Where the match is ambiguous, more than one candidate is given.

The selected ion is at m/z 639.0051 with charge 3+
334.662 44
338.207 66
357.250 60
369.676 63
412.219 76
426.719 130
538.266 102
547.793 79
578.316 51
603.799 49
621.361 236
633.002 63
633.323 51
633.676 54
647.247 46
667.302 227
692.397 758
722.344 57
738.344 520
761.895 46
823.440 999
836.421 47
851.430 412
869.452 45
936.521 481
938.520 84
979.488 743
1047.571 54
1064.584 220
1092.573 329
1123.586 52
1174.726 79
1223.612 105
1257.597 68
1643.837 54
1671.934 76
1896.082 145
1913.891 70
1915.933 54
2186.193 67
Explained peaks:
357.25 y3
621.36 y5
692.40 y6
823.44 y7
412.22 y7++
936.52 y8
1064.58 y9
538.27 b4
667.30 b5
738.34 b6
369.68 b6++
851.43 b7
979.49 b8
1092.57 b9
1223.61 b10
836.42 b14++
603.80 b10-NH3++
633.00 prec-H2O+++
633.32 prec-NH3+++
Sequence: GHEK(+86.04)EALQLMATYLPK, 90%
PTMs: hydroxyisobutyrylation on K4
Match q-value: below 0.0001
Source protein: 26S proteasome non-ATPase regulatory subunit 1 (Psmd1, Q3TXS7)
Taxon: Mus musculus
Residues whose order the peaks leave open: G1-K4, T12-Y13, P15-K16

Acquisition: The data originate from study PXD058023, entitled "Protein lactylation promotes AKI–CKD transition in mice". The sample comes from Mus musculus. Experimental condition: material: kidney. Proteins were subjected to digestion with trypsin. Recorded on timsTOF Pro. Fragment m/z values are singly charged equivalents where a charge could be assigned, and as recorded otherwise.